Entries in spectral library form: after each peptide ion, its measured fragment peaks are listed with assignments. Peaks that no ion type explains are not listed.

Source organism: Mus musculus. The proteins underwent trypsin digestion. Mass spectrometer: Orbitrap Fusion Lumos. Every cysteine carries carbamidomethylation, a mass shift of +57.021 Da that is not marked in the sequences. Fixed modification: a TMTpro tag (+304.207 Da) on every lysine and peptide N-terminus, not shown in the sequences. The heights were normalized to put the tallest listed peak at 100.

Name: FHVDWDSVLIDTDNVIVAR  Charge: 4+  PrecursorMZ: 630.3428
m/z 110.072 intensiteit 66 <imm(H)>; m/z 120.081 intensiteit 30 <imm(F)>; m/z 158.093 intensiteit 12 <y1-NH3>; m/z 159.092 intensiteit 13 <imm(W)>; m/z 175.120 intensiteit 45 <y1>; m/z 229.131 intensiteit 18 <y2-NH3>; m/z 246.157 intensiteit 16 <y2>; m/z 345.226 intensiteit 53 <y3>;
m/z 458.311 intensiteit 100 <y4>; m/z 557.381 intensiteit 15 <y5>; m/z 596.297 intensiteit 9 <b7++>; m/z 645.827 intensiteit 16 <b8++>; m/z 671.424 intensiteit 20 <y6>; m/z 702.372 intensiteit 15 <b9++>; m/z 907.450 intensiteit 15 <y16-NH3++>
ID confidence: 0.99

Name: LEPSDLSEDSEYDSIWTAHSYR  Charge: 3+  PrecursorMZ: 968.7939
m/z 102.055 intensiteit 11 <imm(E)>; m/z 110.072 intensiteit 15 <imm(H)>; m/z 136.076 intensiteit 24 <imm(Y)>; m/z 159.092 intensiteit 13 <imm(W)>; m/z 175.120 intensiteit 12 <y1>; m/z 189.088 intensiteit 8 <SE-CO internal>; m/z 199.072 intensiteit 8 <SE-H2O internal>; m/z 201.124 intensiteit 6 <LS internal>;
m/z 203.068 intensiteit 5 <SD internal>; m/z 217.083 intensiteit 17 <SE internal>; m/z 282.110 intensiteit 11 <PSD-H2O internal>; m/z 300.121 intensiteit 16 <PSD internal>; m/z 305.216 intensiteit 6 <intact tag>; m/z 314.100 intensiteit 11 <SED-H2O internal>; m/z 332.111 intensiteit 12 <SED internal>; m/z 338.185 intensiteit 6 <y2>;
m/z 390.306 intensiteit 7 <a1>; m/z 418.301 intensiteit 28 <b1>; m/z 425.216 intensiteit 16 <y3>; m/z 519.348 intensiteit 7 <a2>; m/z 545.249 intensiteit 7 <y4-NH3>; m/z 547.344 intensiteit 100 <b2>; m/z 562.275 intensiteit 21 <y4>; m/z 633.313 intensiteit 24 <y5>;
m/z 731.431 intensiteit 13 <b4>; m/z 734.361 intensiteit 37 <y6>; m/z 828.446 intensiteit 6 <b5-H2O>; m/z 846.457 intensiteit 99 <b5>; m/z 903.421 intensiteit 6 <y7-NH3>; m/z 920.442 intensiteit 51 <y7>; m/z 959.542 intensiteit 28 <b6>; m/z 1028.563 intensiteit 8 <b7-H2O>;
m/z 1033.526 intensiteit 11 <y8>; m/z 1046.573 intensiteit 10 <b7>; m/z 1120.559 intensiteit 25 <y9>; m/z 1175.616 intensiteit 7 <b8>; m/z 1235.587 intensiteit 19 <y10>; m/z 1290.648 intensiteit 7 <b9>; m/z 1398.655 intensiteit 11 <y11>; m/z 1399.650 intensiteit 12 <y11 M+1>
ID confidence: 0.99

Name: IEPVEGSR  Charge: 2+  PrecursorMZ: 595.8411
m/z 102.056 intensiteit 7 <imm(E)>; m/z 112.087 intensiteit 13 <imm(R-NH3)>; m/z 158.093 intensiteit 20 <y1-NH3>; m/z 175.120 intensiteit 42 <y1>; m/z 245.125 intensiteit 6 <y2-NH3>; m/z 302.146 intensiteit 9 <y3-NH3>; m/z 305.216 intensiteit 18 <intact tag>; m/z 319.174 intensiteit 55 <y3>;
m/z 326.173 intensiteit 11 <EPV internal>; m/z 390.305 intensiteit 14 <a1>; m/z 418.300 intensiteit 23 <b1>; m/z 431.187 intensiteit 6 <y4-NH3>; m/z 547.344 intensiteit 47 <b2>; m/z 626.325 intensiteit 6 <y6-H2O>; m/z 627.311 intensiteit 20 <y6-NH3>; m/z 644.337 intensiteit 100 <y6>;
m/z 743.468 intensiteit 12 <b4>; m/z 773.380 intensiteit 16 <y7>; m/z 872.508 intensiteit 6 <b5>
ID confidence: 0.95

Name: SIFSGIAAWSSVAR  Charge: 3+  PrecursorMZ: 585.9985
m/z 120.081 intensiteit 53 <imm(F)>; m/z 159.093 intensiteit 43 <imm(W)>; m/z 175.120 intensiteit 23 <y1>; m/z 432.255 intensiteit 20 <y4>; m/z 505.331 intensiteit 66 <b2>; m/z 519.291 intensiteit 49 <y5>; m/z 652.403 intensiteit 25 <b3>; m/z 705.375 intensiteit 60 <y6>;
m/z 776.409 intensiteit 46 <y7>; m/z 796.463 intensiteit 100 <b5>; m/z 847.451 intensiteit 46 <y8>
ID confidence: 0.99